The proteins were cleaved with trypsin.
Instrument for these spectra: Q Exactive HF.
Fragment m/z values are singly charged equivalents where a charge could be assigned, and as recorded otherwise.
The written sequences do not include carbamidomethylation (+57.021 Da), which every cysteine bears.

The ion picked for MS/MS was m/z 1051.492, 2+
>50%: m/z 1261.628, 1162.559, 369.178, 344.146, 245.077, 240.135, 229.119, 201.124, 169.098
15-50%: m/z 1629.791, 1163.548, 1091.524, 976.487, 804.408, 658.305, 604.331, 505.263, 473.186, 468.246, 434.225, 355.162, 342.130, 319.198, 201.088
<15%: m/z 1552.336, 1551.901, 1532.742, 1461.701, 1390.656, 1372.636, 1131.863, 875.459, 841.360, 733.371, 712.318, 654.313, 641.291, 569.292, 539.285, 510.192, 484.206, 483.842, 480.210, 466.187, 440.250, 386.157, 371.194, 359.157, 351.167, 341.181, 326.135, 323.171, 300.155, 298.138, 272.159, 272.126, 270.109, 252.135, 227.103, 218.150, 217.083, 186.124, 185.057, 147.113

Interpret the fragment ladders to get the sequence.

The neutral mass of the precursor (m/z 1051.492, 2+) is 2100.969 Da.

For the y series, read from the C-terminus and start from water plus a proton (19.018):
y1 147.113: +128.095 = K
y2 218.150: +71.037 = A
y3 319.198: +101.048 = T
y4 434.225: +115.027 = D
y5 505.263: +71.038 = A
y6 604.331: +99.068 = V
y7 733.371: +129.040 = E
y8 804.408: +71.037 = A
y10 976.487: +172.079 = possibly A + T (order not shown)
y11 1091.524: +115.037 = D
y12 1162.559: +71.035 = A
y13 1261.628: +99.069 = V
y14 1390.656: +129.028 = E
y15 1461.701: +71.045 = A
y16 1532.742: +71.041 = A
y17 1629.791: +97.049 = P
From the last y ion to the intact peptide (MH+): 472.19 = residues left unassigned

For the b series, read from the N-terminus and start from a proton (1.007):
b2 229.119: +228.112 = possibly D + L/I, or E + V, or M + P (order not shown)
b3 344.146: +115.027 = D
b4 473.186: +129.040 = E
b ion 712.318: +239.132 = residues left unassigned
b ion 841.360: +129.042 = E

So far the sequence reads [gap 228.112]DEPAAEVAD[gap 172.079]AEVADTAK, with masses in place of the unread parts.

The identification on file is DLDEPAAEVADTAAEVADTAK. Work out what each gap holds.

228.112: DL, 228.111 by calculation
172.079: TA, 172.085 by calculation
The peptide's calculated mass is 2100.970 Da.

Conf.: 0.99
Annotation:
* 201.124 = a2
* 344.146 = b3
* 245.077 = internal DE
* 229.119 = b2
* 369.178 = internal EPAA
* 240.135 = internal PAA
* 1162.559 = y12
* 1261.628 = y13
* 169.098 = internal PA
* 505.263 = y5
* 468.246 = internal PAAEV
* 1091.524 = y11
* 976.487 = y10
* 1629.791 = y17
* 319.198 = y3
* 804.408 = y8
* 434.225 = y4
* 342.130 = internal DEP
* 604.331 = y6
* 473.186 = b4
* 201.088 = internal AE
* 841.360 = b8
* 733.371 = y7
* 218.150 = y2
* 1461.701 = y15
* 300.155 = internal AEV
* 712.318 = b7
* 539.285 = internal PAAEVA
* 272.126 = internal AAE
* 217.083 = internal DT
* 371.194 = internal AAEV
* 1390.656 = y14
* 326.135 = b3-H2O
* 359.157 = internal ADTA
* 298.138 = internal EPA
* 147.113 = y1
* 227.103 = internal EP
* 1532.742 = y16